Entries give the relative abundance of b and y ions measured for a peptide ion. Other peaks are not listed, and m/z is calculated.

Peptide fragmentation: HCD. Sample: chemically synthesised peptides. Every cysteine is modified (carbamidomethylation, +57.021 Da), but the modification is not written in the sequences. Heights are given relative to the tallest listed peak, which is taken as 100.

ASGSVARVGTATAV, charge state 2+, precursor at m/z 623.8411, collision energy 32
118.09 34 y1
159.08 34 b2
189.12 72 y2
216.10 4 b3
290.17 18 y3
303.13 23 b4
315.17 3 b7^2
361.21 3 y4
364.71 3 b8^2
402.20 23 b5
443.74 12 b10^2
473.24 3 b6
479.26 10 b11^2
529.78 15 b12^2
565.30 5 b13^2
629.34 30 b7
728.40 32 b8
774.45 20 y8
785.43 14 b9
845.48 100 y9
886.47 24 b10
944.55 29 y10
957.51 60 b11
1031.58 15 y11
1058.56 61 b12
1088.61 24 y12
1129.60 26 b13
1175.64 3 y13

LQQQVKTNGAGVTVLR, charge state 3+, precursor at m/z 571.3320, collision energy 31
175.12 41 y1
242.15 94 b2
288.20 6 y2
370.21 9 b3
387.27 12 y3
488.32 73 y4
498.27 9 b4
558.33 29 y11^2
563.30 11 b11^2
587.39 9 y5
597.34 9 b5
607.86 21 y12^2
644.41 100 y6
671.89 9 y13^2
735.92 91 y14^2
772.47 28 y8
886.51 34 y9
987.56 43 y10
1115.65 23 y11

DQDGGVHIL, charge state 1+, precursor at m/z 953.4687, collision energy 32
244.09 5 b2
382.24 54 y3
473.16 11 b5
538.33 5 y5
572.23 12 b6
595.36 13 y6
709.29 100 b7
710.38 8 y7
822.37 38 b8
838.44 5 y8

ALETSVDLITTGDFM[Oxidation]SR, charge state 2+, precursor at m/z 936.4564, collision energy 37
175.12 48 y1
185.13 100 b2
262.15 21 y2
314.17 31 b3
415.22 21 b4
502.25 13 b5
556.25 54 y4
716.35 14 b7
728.30 33 y6
829.35 27 y7
930.40 80 y8
1043.48 32 y9
1156.57 20 y10
1271.59 34 y11

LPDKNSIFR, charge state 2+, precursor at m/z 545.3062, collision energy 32
175.12 8 y1
211.14 3 b2
322.19 3 y2
326.17 3 b3
382.72 9 y6^2
435.27 3 y3
440.24 7 y7^2
454.27 2 b4
458.25 1 b8^2
488.76 100 y8^2
522.30 8 y4
568.31 1 b5
636.35 21 y5
655.34 1 b6
764.44 15 y6
768.43 1 b7
879.47 23 y7
915.49 1 b8
976.52 11 y8

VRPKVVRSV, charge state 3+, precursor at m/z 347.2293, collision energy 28
118.09 1 y1
205.12 1 y2
230.65 3 y4^2
241.17 2 b4^2
256.18 20 b2
280.18 3 y5^2
290.70 19 b5^2
340.23 1 b6^2
353.23 2 b3
361.22 30 y3
392.76 6 y7^2
418.28 1 b7^2
460.29 100 y4
461.80 2 b8^2
470.81 31 y8^2
481.32 45 b4
559.36 36 y5
580.39 3 b5
679.46 1 b6
687.45 4 y6
784.50 1 y7

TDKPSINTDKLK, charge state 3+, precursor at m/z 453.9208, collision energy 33
147.11 50 y1
173.09 3 b3^2
194.65 5 y3^2
217.08 40 b2
252.16 3 y4^2
260.20 32 y2
265.13 3 b5^2
302.69 17 y5^2
321.68 4 b6^2
345.18 21 b3
359.71 20 y6^2
378.70 7 b7^2
388.29 41 y3
416.25 3 y7^2
429.22 4 b8^2
459.77 6 y8^2
486.74 2 b9^2
503.32 49 y4
508.29 100 y9^2
529.26 68 b5
572.34 49 y10^2
604.37 84 y5
607.32 7 b11^2
629.85 29 y11^2
642.35 33 b6
718.41 93 y6
756.39 16 b7
831.49 9 y7
918.53 15 y8
972.46 4 b9
1015.58 28 y9